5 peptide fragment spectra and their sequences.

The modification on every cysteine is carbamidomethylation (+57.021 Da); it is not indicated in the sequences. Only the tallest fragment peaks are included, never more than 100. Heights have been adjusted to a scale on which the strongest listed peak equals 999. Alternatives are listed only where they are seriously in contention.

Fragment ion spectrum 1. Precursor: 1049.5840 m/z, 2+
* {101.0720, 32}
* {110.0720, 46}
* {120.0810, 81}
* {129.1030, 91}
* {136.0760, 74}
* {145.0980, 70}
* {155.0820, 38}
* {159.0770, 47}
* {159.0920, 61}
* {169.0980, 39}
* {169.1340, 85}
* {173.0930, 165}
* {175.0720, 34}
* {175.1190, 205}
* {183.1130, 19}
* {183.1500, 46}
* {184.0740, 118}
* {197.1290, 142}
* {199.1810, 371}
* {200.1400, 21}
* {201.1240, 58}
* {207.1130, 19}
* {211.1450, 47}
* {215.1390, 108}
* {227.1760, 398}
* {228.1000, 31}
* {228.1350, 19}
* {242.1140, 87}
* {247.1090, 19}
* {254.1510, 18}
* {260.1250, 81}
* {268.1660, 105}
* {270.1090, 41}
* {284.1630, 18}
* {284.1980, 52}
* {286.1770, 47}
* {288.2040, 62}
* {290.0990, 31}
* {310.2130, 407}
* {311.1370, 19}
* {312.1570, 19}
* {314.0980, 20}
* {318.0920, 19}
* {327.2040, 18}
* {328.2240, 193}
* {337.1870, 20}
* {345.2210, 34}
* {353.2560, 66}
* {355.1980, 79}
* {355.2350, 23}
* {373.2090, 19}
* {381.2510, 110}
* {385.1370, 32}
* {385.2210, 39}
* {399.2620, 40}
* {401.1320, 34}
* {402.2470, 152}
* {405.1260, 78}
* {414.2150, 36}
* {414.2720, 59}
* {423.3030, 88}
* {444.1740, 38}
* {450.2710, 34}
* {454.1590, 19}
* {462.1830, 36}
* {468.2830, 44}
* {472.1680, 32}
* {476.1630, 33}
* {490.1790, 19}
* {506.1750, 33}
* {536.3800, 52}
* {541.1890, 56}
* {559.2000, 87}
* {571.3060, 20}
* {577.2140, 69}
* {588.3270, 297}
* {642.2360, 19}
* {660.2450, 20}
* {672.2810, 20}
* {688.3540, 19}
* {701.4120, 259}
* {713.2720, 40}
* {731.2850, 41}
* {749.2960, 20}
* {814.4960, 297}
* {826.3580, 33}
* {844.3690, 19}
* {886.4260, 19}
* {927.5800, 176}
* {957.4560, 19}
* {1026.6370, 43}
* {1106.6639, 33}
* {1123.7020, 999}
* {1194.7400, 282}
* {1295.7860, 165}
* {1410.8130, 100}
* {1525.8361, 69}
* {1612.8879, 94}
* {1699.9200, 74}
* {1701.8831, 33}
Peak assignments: 145.0980 (internal TA-CO), 155.0820 (internal TA-H2O), 159.0770 (internal AS), 159.0920 (imm. W), 169.0980 (internal AP), 169.1340 (internal PV-CO), 173.0930 (internal TA), 175.0720 (internal SS), 175.1190 (y1), 197.1290 (internal PV), 199.1810 (a2), 200.1400 (internal NL-CO), 215.1390 (internal LT), 227.1760 (b2), 228.1350 (internal NL), 242.1140 (internal TAS-H2O), 260.1250 (internal TAS), 268.1660 (internal APV), 286.1770 (internal LTA), 288.2040 (y2), 290.0990 (internal SSD), 310.2130 (b3-H2O), 318.0920 (internal SDD), 328.2240 (b3), 373.2090 (internal LTAS), 381.2510 (b4-H2O), 385.2210 (y3-NH3), 399.2620 (b4), 402.2470 (y3), 405.1260 (internal SSDD), 414.2150 (internal LWN), 468.2830 (b5-H2O), 536.3800 (internal PVILL), 571.3060 (y4-NH3), 588.3270 (y4), 688.3540 (b7), 701.4120 (y5), 814.4960 (y6), 886.4260 (b9-H2O), 927.5800 (y7), 957.4560 (b10-H2O), 1123.7020 (y9), 1194.7400 (y10), 1295.7860 (y11), 1410.8130 (y12), 1525.8361 (y13), 1612.8879 (y14), 1699.9200 (y15)
Interpretation: LLTASSDDTAPVILLWNLR (99%)
Mods: none
Chemical formula: C95H156N24O29
Organism: Neurospora crassa
Measured neutral mass: 2097.153 Da
Order not fixed by the main ion series: P11-V12

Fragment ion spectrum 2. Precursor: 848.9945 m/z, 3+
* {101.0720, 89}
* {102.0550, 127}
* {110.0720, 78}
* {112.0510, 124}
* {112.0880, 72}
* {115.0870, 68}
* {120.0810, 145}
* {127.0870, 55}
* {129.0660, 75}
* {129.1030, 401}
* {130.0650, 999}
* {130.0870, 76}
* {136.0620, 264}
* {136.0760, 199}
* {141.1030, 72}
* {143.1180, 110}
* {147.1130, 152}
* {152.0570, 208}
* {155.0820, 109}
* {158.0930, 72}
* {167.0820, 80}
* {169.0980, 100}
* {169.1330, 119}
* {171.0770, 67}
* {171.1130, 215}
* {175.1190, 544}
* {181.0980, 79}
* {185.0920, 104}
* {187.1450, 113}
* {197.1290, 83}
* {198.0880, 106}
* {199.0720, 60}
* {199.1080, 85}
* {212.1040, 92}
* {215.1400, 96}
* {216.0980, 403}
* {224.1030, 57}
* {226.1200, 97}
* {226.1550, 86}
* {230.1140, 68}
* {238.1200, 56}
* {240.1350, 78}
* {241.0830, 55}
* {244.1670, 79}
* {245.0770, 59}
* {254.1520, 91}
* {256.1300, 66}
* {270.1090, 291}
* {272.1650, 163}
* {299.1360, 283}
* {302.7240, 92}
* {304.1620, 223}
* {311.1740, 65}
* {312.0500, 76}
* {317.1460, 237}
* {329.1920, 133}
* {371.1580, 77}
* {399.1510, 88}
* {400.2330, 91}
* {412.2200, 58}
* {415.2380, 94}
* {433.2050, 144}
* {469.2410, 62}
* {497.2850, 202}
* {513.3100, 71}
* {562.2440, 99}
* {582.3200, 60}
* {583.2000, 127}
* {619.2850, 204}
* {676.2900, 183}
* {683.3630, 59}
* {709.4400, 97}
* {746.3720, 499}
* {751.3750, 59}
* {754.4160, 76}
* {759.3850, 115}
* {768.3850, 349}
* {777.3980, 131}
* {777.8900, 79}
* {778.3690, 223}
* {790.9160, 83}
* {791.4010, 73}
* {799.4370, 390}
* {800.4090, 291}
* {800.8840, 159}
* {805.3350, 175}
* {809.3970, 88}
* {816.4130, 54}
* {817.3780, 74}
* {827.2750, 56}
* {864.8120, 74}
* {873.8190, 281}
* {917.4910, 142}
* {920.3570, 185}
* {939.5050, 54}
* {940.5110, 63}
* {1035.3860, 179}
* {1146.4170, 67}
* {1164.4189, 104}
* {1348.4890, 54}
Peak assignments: 102.0550 (imm. E), 112.0880 (imm. R-NH3), 158.0930 (y1-NH3), 175.1190 (y1), 198.0880 (b2-H2O), 199.0720 (b2-NH3), 216.0980 (b2), 238.1200 (internal TPG-H2O), 256.1300 (internal TPG), 270.1090 (internal PGD), 299.1360 (b3-H2O), 304.1620 (y2), 317.1460 (b3), 371.1580 (internal TPGD), 399.1510 (internal PGDE), 412.2200 (b4-H2O), 433.2050 (y3), 469.2410 (b5-H2O), 562.2440 (y4), 582.3200 (b6-H2O), 676.2900 (y5), 805.3350 (y6), 873.8190 (y15-H3PO4^2), 920.3570 (y7), 1035.3860 (y8), 1146.4170 (y9-H2O), 1164.4189 (y9), 1348.4890 (y11-H3PO4)
Interpretation: TNTLGLTPGDES[+79.9663]DEDDENEEER (85%); TNTLGLT[+79.9663]PGDESDEDDENEEER (15%)
The doubt is over which residue is modified.
Mods: phosphorylation on S12
Chemical formula: C96H150N27O52P
Organism: Neurospora crassa
Measured neutral mass: 2543.962 Da
Order not fixed by the main ion series: T1-N2, L4-D13

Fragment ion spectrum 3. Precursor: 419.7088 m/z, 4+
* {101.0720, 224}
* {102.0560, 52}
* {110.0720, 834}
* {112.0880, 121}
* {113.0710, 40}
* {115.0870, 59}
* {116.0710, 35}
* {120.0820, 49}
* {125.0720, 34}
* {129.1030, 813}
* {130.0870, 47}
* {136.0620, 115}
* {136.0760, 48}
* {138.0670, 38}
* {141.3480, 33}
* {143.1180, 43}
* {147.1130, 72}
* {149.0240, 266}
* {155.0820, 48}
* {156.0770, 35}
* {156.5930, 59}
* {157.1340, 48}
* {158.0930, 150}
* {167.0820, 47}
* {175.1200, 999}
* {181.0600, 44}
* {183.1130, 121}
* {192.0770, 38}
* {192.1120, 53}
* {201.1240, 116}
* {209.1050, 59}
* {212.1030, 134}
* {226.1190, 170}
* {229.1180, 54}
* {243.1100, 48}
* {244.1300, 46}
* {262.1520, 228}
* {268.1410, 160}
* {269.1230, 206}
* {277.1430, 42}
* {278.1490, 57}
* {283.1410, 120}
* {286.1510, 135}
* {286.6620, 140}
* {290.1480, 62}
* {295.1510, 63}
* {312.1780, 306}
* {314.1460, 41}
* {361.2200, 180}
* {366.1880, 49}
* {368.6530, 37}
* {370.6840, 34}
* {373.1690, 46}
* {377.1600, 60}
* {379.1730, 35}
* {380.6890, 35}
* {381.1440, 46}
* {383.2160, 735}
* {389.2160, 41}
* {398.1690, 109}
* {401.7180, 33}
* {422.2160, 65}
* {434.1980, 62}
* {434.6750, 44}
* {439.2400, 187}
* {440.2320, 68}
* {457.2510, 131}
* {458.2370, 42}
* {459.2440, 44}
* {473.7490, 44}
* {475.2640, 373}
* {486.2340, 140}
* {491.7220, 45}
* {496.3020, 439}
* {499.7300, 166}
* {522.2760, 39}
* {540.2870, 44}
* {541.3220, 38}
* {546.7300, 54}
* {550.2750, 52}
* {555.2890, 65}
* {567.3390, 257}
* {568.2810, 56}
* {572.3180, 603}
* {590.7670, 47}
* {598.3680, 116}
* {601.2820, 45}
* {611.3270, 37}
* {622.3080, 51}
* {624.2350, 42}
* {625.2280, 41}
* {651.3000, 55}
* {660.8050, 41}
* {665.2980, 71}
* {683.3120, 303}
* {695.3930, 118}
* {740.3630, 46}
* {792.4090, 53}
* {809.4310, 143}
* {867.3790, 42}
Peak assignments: 101.0720 (imm. Q), 102.0560 (imm. E), 110.0720 (imm. H), 112.0880 (imm. R-NH3), 156.5930 (y2^2), 158.0930 (y1-NH3), 175.1200 (y1), 192.1120 (y3^2), 201.1240 (a2), 229.1180 (b2), 295.1510 (y2-NH3), 312.1780 (y2), 314.1460 (internal NQA), 366.1880 (y3-NH3), 383.2160 (y3), 434.1980 (b7^2), 473.7490 (y8^2), 496.3020 (y4), 546.7300 (b9-NH3^2), 567.3390 (y5), 590.7670 (b10^2), 601.2820 (b5), 651.3000 (y11-H2O^2), 695.3930 (y6), 792.4090 (y7-NH3), 809.4310 (y7), 867.3790 (b7)
Interpretation: LDKEDEHNQALAHR (99%)
Mods: none
Chemical formula: C69H110N24O25
Organism: Neurospora crassa
Measured neutral mass: 1674.806 Da
Order not fixed by the main ion series: L1-D2, K3-D5

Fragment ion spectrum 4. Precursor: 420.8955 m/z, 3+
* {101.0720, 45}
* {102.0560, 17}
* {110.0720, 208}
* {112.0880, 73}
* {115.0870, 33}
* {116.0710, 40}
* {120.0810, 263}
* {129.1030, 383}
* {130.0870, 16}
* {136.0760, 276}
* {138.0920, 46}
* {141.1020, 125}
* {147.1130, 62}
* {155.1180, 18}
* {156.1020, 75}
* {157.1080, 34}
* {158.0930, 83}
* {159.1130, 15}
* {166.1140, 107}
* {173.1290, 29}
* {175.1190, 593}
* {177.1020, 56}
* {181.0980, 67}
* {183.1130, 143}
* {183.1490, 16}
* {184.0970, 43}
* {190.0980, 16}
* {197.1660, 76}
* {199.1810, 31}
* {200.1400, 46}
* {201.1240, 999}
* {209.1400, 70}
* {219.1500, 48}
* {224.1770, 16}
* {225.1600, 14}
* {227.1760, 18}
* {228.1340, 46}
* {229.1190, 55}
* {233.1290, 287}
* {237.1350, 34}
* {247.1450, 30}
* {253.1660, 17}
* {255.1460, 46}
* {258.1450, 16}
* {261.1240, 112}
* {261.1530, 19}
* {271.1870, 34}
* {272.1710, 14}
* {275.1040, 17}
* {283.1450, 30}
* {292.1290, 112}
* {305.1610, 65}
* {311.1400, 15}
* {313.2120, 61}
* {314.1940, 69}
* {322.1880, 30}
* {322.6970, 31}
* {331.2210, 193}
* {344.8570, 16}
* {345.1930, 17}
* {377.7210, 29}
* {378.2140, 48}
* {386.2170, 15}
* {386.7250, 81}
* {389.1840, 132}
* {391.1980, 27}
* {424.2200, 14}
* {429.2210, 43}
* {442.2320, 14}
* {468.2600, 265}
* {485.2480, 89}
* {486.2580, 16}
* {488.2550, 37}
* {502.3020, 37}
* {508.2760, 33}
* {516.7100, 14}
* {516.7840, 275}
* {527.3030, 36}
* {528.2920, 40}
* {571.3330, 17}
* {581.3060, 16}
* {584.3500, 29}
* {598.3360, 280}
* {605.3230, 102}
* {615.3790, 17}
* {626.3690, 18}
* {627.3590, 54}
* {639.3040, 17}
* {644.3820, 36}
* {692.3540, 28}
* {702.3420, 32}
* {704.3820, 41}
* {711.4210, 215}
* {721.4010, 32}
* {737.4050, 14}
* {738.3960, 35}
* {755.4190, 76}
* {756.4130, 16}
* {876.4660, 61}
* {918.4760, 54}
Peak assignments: 101.0720 (imm. Q), 112.0880 (imm. R-NH3), 136.0760 (imm. Y), 157.1080 (y1-H2O), 158.0930 (y1-NH3), 166.1140 (y2^2), 175.1190 (y1), 200.1400 (internal QV-CO), 201.1240 (a2), 228.1340 (internal QV), 229.1190 (b2), 233.1290 (internal PY-CO), 261.1240 (internal PY), 292.1290 (internal YQ), 313.2120 (y2-H2O), 314.1940 (y2-NH3), 322.6970 (y5^2), 331.2210 (y2), 344.8570 (y8^3), 345.1930 (y8^3 isotope), 377.7210 (y6-H2O^2), 378.2140 (y6-NH3^2), 386.7250 (y6^2), 389.1840 (internal PYQ), 391.1980 (internal YQV), 429.2210 (y3-NH3), 442.2320 (internal QVVD), 468.2600 (y7^2), 488.2550 (internal PYQV), 508.2760 (y8-NH3^2), 516.7840 (y8^2), 527.3030 (y4-H2O), 528.2920 (y4-NH3), 626.3690 (y5-H2O), 627.3590 (y5-NH3), 644.3820 (y5), 755.4190 (y6-NH3), 918.4760 (y7-NH3)
Interpretation: DLPYQVVDRR (99%)
Mods: none
Chemical formula: C55H89N17O17
Organism: Neurospora crassa
Measured neutral mass: 1259.665 Da
Order not fixed by the main ion series: D1-L2, V6-D8

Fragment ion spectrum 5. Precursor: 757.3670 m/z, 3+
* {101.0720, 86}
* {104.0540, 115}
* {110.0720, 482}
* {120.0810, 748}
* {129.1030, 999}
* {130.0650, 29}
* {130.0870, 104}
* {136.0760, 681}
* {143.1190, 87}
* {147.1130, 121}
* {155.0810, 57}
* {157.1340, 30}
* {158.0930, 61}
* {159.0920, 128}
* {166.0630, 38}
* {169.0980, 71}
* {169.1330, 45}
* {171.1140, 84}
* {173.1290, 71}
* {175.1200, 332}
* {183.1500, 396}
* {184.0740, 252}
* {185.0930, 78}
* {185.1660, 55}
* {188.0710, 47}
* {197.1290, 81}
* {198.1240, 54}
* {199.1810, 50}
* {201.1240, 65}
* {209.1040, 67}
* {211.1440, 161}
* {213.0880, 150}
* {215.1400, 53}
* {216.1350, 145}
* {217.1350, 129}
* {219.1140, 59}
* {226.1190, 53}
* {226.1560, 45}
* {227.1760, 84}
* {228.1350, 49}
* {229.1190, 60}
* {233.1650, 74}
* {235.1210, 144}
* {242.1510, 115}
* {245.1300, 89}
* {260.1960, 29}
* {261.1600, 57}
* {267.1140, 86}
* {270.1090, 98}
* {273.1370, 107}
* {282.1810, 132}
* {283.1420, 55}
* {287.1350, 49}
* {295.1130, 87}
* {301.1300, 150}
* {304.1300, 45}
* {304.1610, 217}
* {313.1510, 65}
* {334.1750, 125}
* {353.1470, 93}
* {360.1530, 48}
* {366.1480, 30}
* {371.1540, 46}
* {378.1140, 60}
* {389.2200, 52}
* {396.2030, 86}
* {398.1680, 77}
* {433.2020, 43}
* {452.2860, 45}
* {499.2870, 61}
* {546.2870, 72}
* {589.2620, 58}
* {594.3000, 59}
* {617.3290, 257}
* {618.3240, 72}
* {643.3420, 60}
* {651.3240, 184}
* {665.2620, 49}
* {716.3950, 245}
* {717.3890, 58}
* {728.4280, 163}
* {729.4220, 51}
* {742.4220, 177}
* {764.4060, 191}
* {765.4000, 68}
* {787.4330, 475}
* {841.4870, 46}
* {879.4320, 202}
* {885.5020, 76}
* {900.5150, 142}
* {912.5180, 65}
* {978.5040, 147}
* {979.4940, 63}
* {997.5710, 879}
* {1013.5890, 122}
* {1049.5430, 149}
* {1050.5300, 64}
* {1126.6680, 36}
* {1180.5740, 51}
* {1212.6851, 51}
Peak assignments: 104.0540 (imm. M), 120.0810 (imm. F), 136.0760 (imm. Y), 158.0930 (y1-NH3), 175.1200 (y1), 217.1350 (a2), 242.1510 (internal AVA), 245.1300 (b2), 270.1090 (internal PDG), 282.1810 (internal PIA), 287.1350 (y2-NH3), 304.1610 (y2), 360.1530 (b3), 371.1540 (internal PDGT), 378.1140 (internal MMD), 433.2020 (y3), 452.2860 (internal PIAVA), 499.2870 (y9^2), 546.2870 (y4), 617.3290 (y5), 665.2620 (internal PDGTYM), 716.3950 (y6), 787.4330 (y7), 900.5150 (y8), 997.5710 (y9), 1212.6851 (y11)
Interpretation: FPDGTYMMDSKPIAVALEER (99%)
Mods: none
Chemical formula: C100H156N24O32S2
Organism: Neurospora crassa
Measured neutral mass: 2269.079 Da
Order not fixed by the main ion series: F1-P2, G4-D9, S10-K11

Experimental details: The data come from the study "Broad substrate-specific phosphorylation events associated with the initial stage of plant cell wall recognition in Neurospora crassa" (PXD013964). The sample under study is from Neurospora crassa. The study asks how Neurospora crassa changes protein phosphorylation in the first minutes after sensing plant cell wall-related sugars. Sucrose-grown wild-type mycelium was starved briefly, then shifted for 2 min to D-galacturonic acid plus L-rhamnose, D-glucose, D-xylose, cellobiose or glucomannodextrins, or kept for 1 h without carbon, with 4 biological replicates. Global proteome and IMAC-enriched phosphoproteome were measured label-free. Enzyme: trypsin. The instrument in this experiment was Q Exactive.